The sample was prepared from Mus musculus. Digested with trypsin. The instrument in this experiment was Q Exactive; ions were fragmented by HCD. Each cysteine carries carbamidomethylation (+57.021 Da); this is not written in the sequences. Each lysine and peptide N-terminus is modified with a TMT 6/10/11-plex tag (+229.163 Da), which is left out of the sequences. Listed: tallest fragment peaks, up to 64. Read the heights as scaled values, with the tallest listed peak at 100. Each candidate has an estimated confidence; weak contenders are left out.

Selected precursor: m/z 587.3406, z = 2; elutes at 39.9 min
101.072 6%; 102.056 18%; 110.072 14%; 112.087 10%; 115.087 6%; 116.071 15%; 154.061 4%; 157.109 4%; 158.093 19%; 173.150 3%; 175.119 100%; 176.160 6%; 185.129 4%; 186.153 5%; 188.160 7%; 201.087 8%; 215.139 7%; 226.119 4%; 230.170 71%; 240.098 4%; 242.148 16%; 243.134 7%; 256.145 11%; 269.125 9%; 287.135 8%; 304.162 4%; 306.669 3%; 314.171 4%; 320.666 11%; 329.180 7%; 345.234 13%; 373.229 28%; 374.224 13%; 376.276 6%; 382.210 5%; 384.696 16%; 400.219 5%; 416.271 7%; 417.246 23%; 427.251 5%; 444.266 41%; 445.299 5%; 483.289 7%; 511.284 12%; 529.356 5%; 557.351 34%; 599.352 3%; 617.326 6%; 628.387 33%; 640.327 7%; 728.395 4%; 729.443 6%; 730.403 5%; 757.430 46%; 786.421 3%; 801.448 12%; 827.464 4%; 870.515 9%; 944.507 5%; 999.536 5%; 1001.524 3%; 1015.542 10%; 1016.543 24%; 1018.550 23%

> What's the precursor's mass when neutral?
1172.667 Da, i.e. (m/z − 1.00728) × 2.

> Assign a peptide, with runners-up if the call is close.
E[+14.0157]AIAELER, 0.90

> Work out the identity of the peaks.
102.056 (imm(E)) | 112.087 (imm(R-NH3)) | 157.109 (y1-H2O) | 158.093 (y1-NH3) | 175.119 (y1) | 185.129 (AI internal) | 201.087 (AE internal) | 215.139 (EL-CO internal) | 230.170 (tag ion) | 243.134 (EL internal) | 287.135 (y2-NH3) | 304.162 (y2) | 314.171 (IAE internal) | 345.234 (a1) | 373.229 (b1) | 400.219 (y3-NH3) | 416.271 (a2) | 417.246 (y3) | 444.266 (b2) | 529.356 (a3) | 557.351 (b3) | 617.326 (y5) | 628.387 (b4) | 730.403 (y6) | 757.430 (b5) | 801.448 (y7) | 870.515 (b6)

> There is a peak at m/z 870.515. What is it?
It is b6 at m/z 870.515: the first 6 residues (EAIAEL), charge 1+.